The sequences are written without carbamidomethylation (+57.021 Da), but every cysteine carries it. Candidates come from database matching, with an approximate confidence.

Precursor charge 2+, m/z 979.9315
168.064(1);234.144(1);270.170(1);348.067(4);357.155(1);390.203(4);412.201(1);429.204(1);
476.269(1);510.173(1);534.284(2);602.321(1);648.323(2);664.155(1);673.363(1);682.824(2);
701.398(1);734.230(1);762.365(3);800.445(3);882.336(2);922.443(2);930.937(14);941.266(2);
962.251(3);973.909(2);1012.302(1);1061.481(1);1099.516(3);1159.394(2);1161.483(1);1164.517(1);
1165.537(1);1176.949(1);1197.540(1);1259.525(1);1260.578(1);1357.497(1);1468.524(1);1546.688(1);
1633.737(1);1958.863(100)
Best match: KVSASEVVS(ph)DDGGDGELSK
Certainty: highly likely, 90%
Mods: phosphorylation on S9; Precursor mass error: -1.7 ppm; Bond coverage: 6 of 18
Explained peaks: 234.144: y2; 476.269: y4; 602.321: b6; 648.323: y6; 762.365: y8; 800.445: b8; 930.937: p-H3PO4^2; 1099.516: b11-H3PO4; 1159.394: y11; 1546.688: y16-H3PO4; 1633.737: y17-H3PO4; 1958.863: p

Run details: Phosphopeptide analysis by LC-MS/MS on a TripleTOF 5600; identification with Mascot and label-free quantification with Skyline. Recorded for this sample: organism: Physcomitrella patens. Protease: trypsin. Instrument | TripleTOF 5600.